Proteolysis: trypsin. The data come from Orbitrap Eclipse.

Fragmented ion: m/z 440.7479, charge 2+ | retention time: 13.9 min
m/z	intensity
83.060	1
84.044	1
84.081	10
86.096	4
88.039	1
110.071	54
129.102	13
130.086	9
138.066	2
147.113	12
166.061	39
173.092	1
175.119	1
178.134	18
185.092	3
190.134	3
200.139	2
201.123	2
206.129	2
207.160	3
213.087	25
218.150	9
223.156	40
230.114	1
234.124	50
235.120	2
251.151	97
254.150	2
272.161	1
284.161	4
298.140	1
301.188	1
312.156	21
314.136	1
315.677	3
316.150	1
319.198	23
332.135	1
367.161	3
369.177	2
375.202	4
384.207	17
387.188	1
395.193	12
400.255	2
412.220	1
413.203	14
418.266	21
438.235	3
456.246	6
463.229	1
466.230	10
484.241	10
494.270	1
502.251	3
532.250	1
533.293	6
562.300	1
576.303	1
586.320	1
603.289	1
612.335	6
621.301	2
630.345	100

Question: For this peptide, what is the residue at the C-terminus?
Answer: K (lysine).

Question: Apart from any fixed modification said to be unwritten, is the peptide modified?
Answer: The answer is no.

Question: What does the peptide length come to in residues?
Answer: 8 residues.

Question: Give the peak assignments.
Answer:
- y1, 147.113
- y2, 218.150
- y3, 319.198
- y4, 418.266
- y5, 533.293
- y6, 630.345
- y6^2+, 315.677
- y7^2+, 384.207
- b2, 251.151
- b4, 463.229
- b5, 562.300
- y1-H2O, 129.102
- y1-NH3, 130.086
- y2-H2O, 200.139
- y2-NH3, 201.123
- y3-H2O, 301.188
- y4-H2O, 400.255
- y6-H2O, 612.335
- y7-H2O^2+, 375.202
- a2, 223.156
- TA internal, 173.092
- PD-CO internal, 185.092
- PD internal, 213.087
- HP internal, 235.120
- VTA-H2O internal, 254.150
- VTA internal, 272.161
- DVT-H2O internal, 298.140
- PDV internal, 312.156
- DVT internal, 316.150
- DVTA internal, 387.188
- PDVT internal, 413.203
- PDVTA internal, 484.241
- immonium K-NH3, 84.081
- immonium L/I, 86.096
- immonium D, 88.039
- immonium H, 110.071

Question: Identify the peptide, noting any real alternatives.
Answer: LHPDVTAK
P(correct): 99%
Other candidates: none close

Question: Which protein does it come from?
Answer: Large ribosomal subunit protein bL9c (RPL9, P11894, Pisum sativum), residues 179 to 186; number of other genes with the same peptide: 1.